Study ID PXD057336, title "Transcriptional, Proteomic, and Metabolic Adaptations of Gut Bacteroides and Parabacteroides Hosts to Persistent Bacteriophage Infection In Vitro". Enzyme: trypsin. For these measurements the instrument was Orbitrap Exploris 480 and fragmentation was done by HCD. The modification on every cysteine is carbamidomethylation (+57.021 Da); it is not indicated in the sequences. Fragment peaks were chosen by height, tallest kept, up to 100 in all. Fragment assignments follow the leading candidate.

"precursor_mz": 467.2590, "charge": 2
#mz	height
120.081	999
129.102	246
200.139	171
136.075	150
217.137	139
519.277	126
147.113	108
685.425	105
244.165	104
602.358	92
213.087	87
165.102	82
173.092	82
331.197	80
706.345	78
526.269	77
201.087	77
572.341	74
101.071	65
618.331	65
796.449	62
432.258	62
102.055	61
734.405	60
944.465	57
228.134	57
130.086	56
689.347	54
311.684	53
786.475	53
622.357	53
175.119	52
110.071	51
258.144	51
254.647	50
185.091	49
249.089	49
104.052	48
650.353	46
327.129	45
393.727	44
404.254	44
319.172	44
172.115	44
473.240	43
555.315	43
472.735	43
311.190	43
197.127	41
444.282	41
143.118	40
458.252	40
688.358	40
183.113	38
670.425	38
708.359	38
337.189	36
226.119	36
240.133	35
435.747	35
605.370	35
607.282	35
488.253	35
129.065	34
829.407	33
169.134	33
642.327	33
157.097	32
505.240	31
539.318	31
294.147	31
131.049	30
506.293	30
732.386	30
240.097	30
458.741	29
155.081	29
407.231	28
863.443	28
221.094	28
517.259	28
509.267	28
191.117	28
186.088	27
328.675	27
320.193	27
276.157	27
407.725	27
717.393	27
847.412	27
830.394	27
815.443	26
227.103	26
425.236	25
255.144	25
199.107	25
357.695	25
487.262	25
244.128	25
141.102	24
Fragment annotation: y1 +K = 147.11, y2 +P = 244.17, y3 +S = 331.20, y4 +L = 444.28, y5 +Q = 572.34, y6 +I = 685.43, y7 +T = 786.48, b2 +M(+15.99)T = 249.09, y1-H2O = 129.10, y1-NH3 = 130.09, y5-NH3 = 555.32, b2-CH4SO = 185.09, b5-CH4SO = 539.32, a2 = 221.09, precursor-H2O++ = 458.25, precursor-NH3++ = 458.74, immonium Q = 101.07, immonium M = 104.05
Best candidate: M(+15.99)TIQLSPK, highly likely
Formula: C40H72N10O13S; Monoisotopic mass: 932.5001 Da; Precursor error: +3.6 ppm; Explained intensity: 21%; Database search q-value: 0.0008